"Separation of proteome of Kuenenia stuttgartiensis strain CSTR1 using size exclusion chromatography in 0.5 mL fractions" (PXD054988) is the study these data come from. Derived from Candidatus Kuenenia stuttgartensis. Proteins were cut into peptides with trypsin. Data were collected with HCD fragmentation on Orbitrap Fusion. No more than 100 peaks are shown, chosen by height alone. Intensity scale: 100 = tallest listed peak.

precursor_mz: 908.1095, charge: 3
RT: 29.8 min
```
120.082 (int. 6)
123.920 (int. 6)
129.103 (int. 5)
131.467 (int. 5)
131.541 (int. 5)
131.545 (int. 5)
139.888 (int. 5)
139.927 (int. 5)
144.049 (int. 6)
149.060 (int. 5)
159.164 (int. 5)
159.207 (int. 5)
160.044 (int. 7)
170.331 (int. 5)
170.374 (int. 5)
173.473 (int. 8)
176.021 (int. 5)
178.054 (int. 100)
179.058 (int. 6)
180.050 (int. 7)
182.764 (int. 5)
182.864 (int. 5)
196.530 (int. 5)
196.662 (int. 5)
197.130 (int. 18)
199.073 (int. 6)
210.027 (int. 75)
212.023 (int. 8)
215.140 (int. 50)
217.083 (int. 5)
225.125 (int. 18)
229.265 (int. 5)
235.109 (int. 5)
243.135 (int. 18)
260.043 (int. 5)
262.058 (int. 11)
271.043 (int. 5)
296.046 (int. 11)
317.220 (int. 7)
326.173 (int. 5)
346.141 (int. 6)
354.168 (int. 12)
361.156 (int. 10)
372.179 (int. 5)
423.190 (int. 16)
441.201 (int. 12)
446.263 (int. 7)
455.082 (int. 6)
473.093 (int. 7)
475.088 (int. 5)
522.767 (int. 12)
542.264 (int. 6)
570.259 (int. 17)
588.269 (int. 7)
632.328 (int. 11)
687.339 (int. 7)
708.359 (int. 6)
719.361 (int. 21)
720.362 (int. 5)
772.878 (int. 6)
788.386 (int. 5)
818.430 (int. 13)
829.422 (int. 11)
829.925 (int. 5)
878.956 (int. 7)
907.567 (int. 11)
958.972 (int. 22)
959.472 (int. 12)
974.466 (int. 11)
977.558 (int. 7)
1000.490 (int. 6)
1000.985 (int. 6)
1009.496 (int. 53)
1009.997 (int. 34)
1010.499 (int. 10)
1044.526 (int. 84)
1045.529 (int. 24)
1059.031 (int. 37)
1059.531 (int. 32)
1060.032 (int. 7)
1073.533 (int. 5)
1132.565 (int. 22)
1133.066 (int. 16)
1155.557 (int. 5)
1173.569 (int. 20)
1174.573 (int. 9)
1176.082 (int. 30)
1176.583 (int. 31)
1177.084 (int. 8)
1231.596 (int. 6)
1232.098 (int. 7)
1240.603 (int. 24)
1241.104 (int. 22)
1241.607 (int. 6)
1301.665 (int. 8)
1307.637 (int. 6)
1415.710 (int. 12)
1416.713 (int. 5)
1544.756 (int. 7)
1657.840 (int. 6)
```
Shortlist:
1. ELESFVTC[Carbamidomethyl]VLENKEPEVSGEEGLK (99%)
Modified residues: carbamidomethylation on C8
Molecular formula: C117H188N28O44S
Precursor error: +0.4 ppm
Matched intensity: 66%
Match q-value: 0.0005
Source protein: Putative 1-carboxy-3-chloro-3,4-dihydroxycyclohexa-1, 5-diene dehydrogenase (CbaC, Q1Q7H7)
Residues the ladder does not order: E1-L2, P15-E16, G19-E20, G22-K24
Fragment annotation:
1044.53	y(10)
1009.50	y(18)^2
215.14	a(2)
1059.03	y(19)^2
1010.00	y(18)^2+i
1059.53	y(19)^2+i
1176.58	y(21)^2+i
1176.08	y(21)^2
1240.60	y(22)^2
1045.53	y(10)+i
1241.10	y(22)^2+i
958.97	y(17)^2
1132.57	y(20)^2
719.36	y(7)
1173.57	y(11)
225.13	b(2)-H2O
243.14	b(2)
1133.07	y(20)^2+i
818.43	y(8)
354.17	b(3)-H2O
522.77	y(10)^2
959.47	y(17)^2+i
441.20	b(4)-H2O
1415.71	y(13)
632.33	y(6)
829.42	y(15)^2
361.16	int(VTC[Carbamidomethyl])
1010.50	y(18)^2+2i
1174.57	y(11)+i
1177.08	y(21)^2+2i
1301.67	y(12)
1060.03	y(19)^2+2i
588.27	b(5)-H2O
1544.76	y(14)
687.34	b(6)-H2O
317.22	y(3)
1232.10	y(22)-H2O^2+i
878.96	y(16)^2
446.26	y(4)
708.36	y(13)^2
1000.99	y(18)-H2O^2+i
120.08	Imm-F
1241.61	y(22)^2+2i
1231.60	y(22)-H2O^2
772.88	y(14)^2
1000.49	y(18)-H2O^2
199.07	int(ES-H2O)
1307.64	b(11)
1657.84	y(15)
217.08	int(ES)
829.93	y(15)^2+i
372.18	b(3)
235.11	int(SF)
326.17	int(PEV)
1155.56	y(11)-H2O
1416.71	y(13)+i
129.10	y(1)-H2O
788.39	b(7)-H2O
720.36	y(7)+i